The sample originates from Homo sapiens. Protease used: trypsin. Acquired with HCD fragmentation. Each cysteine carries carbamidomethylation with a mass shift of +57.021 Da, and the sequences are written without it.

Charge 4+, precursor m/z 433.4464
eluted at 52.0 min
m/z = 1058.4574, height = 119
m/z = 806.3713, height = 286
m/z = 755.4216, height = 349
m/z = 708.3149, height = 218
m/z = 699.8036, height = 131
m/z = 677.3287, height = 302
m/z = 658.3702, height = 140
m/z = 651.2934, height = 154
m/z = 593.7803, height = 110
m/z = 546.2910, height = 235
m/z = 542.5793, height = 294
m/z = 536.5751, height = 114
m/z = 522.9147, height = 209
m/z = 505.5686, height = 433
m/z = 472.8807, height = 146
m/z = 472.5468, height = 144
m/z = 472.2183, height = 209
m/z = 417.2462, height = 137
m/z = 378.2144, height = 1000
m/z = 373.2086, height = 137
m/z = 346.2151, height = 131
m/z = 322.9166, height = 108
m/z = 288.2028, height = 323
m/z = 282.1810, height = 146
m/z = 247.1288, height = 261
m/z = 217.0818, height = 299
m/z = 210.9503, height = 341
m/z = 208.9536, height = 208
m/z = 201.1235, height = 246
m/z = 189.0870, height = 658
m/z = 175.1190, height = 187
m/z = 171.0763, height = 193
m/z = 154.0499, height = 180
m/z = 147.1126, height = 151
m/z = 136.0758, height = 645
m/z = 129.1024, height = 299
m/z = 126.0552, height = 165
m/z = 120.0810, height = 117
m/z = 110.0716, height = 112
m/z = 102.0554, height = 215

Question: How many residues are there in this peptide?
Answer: Number of residues: 14.

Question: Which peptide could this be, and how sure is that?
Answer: SEVNDKN(deam)HEMEEIR (99%)

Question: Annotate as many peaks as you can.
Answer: 189.0870 [a2]; 505.5686 [y12^3+]; 288.2028 [y2]; 677.3287 [y5]; 217.0818 [b2]; 806.3713 [y6]; 546.2910 [y4]; 708.3149 [y11^2+]; 102.0554 [imm E]; 472.2183 [y7^2+]; 175.1190 [y1]; 651.2934 [y10^2+]; 472.8807 [y11^3+ M+1]; 472.5468 [y11^3+]; 417.2462 [y3]; 699.8036 [y11-NH3^2+]; 1058.4574 [y8]; 110.0716 [imm H]; 593.7803 [y9^2+]

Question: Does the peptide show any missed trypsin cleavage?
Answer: Yes; the enzyme missed 1, after K6.

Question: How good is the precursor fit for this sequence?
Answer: m/z (calc) = 433.4467; error = -0.7 ppm.

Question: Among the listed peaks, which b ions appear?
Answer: b2.